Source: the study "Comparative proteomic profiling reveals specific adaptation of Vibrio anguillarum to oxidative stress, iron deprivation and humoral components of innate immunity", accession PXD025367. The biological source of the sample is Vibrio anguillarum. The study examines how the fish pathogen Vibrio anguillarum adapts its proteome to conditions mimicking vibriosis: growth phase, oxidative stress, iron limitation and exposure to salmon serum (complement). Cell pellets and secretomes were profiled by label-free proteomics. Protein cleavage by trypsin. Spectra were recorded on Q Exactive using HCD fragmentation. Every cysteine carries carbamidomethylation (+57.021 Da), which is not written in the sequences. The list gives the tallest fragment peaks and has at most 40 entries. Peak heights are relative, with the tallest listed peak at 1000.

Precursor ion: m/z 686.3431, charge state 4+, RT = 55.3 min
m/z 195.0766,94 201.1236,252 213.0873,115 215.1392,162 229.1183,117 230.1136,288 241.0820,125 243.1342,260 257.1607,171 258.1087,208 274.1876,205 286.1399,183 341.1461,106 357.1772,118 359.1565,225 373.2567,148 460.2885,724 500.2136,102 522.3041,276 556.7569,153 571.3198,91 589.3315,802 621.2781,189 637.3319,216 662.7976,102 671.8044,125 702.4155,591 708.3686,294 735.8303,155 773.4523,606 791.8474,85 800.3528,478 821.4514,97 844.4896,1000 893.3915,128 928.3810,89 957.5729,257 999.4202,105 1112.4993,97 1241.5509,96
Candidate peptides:
  SDMKHDVDALETQEWLAALESVVR (99%)
Mods: none | Molecular formula: C118H188N32O41S | Calculated monoisotopic mass: 2741.3330 Da | Mass error: +3.7 ppm | Share of listed intensity explained: 81% | Protein match: Pyruvate dehydrogenase E1 component (aceE, A0A289G9Q7) | Species: Vibrio anguillarum | Residues whose order the peaks leave open: S1-D8, V23-R24
Interpreted peaks: {"internal LE-CO": 215.1392, "internal TQ": 230.1136, "internal LE": 243.1342, "y2-NH3+": 257.1607, "internal QE": 258.1087, "y2+": 274.1876, "internal VDA": 286.1399, "internal ETQ-H2O": 341.1461, "internal ETQ": 359.1565, "y3+": 373.2567, "y4+": 460.2885, "b9++": 500.2136, "b10++": 556.7569, "y5-H2O+": 571.3198, "y5+": 589.3315, "b11++": 621.2781, "b12-H2O++": 662.7976, "b12++": 671.8044, "y6+": 702.4155, "b13++": 735.8303, "y7+": 773.4523, "b14++": 800.3528, "y8+": 844.4896, "b15++": 893.3915, "b8+": 928.3810, "y9+": 957.5729, "b9+": 999.4202, "b10+": 1112.4993, "b11+": 1241.5509}